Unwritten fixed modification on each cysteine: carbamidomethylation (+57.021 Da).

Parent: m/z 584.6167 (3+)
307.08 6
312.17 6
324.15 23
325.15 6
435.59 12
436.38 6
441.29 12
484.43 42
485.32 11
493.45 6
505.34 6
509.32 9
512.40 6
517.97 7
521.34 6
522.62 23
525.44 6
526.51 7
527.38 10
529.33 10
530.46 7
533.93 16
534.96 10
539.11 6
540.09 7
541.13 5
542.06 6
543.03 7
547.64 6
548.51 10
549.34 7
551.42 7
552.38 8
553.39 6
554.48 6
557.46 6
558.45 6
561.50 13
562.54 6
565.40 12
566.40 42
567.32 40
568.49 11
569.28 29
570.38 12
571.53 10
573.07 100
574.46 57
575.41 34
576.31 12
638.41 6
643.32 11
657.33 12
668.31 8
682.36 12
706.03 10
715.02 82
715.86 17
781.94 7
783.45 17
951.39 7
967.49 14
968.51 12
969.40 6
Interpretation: WHGSVTVDSTIQEHR (tentative) / WHGSVTVDSTLQEHR (tentative)
Observed mass: 1750.828 Da
Labelled peaks, taking the likeliest candidate:
715.02  y13++
484.43  y8-H2O++
569.28  y4
522.62  y14+++
324.15  b2
783.45  y6
533.93  y9-H2O++
967.49  y8-H2O
570.38  y4 M+1
682.36  y5
441.29  y3
643.32  y11++
706.03  y13-H2O++
668.31  b6
543.03  y9++
493.45  y8++
312.17  y2

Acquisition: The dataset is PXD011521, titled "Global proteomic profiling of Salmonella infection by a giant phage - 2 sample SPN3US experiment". The protease used was trypsin. Run on LTQ Orbitrap Velos. Fragment m/z values are accurate only to about 0.5.